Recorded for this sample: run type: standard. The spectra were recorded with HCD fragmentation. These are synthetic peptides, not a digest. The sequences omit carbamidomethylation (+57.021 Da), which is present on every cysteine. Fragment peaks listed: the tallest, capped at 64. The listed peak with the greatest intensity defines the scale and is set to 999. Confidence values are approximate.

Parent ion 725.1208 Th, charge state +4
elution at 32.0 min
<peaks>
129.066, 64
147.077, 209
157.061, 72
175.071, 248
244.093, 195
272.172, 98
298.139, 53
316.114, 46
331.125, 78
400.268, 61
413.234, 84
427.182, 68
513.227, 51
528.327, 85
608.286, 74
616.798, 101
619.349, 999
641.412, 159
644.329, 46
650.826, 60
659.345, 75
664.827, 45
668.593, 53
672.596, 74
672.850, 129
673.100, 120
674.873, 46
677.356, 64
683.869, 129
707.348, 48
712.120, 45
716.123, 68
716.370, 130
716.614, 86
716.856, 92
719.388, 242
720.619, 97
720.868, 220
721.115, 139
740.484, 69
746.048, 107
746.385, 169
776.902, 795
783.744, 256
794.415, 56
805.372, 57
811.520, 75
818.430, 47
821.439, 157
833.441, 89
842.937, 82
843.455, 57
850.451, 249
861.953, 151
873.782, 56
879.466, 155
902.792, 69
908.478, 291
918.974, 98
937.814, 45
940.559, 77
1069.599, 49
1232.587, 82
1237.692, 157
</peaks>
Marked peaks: 272.17 [y2], 400.27 [y3], 528.33 [y4], 641.41 [y5], 740.48 [y6], 811.52 [y7], 940.56 [y8], 1069.60 [y9], 1237.69 [y11], 619.35 [y11++], 413.23 [y11+++], 683.87 [y12++], 719.39 [y13++], 776.90 [y14++], 833.44 [y15++], 861.95 [y16++], 918.97 [y17++], 746.05 [y20+++], 783.74 [y21+++], 821.44 [y22+++], 850.45 [y23+++], 879.47 [y24+++], 908.48 [y25+++], 175.07 [b2], 818.43 [b8], 1232.59 [b12], 616.80 [b12++], 674.87 [y12-H2O++], 157.06 [b2-H2O], 244.09 [b3-H2O], 331.13 [b4-H2O], 644.33 [b7-H2O], 608.29 [b12-NH3++], 664.83 [b13-NH3++], 147.08 [a2], 720.62 [parent-H2O++++], 720.87 [parent-NH3++++], 298.14 [int. AEP], 316.11 [int. DAE], 427.18 [int. EPAE], 721.12 [parent-NH3++++ M+1], 746.39 [y20+++ M+1]
Proposed peptides:
- SSSSSLLRNENGIDAEPAEEAVIQKPR: 0.99
Elemental formula: C120H201N37O46
Calculated mass: 2896.4526 Da
Matched intensity: 81%
Cleavages seen: 22 of 26
Order not shown by the fragments: N9-E10, P17-A18, P26-R27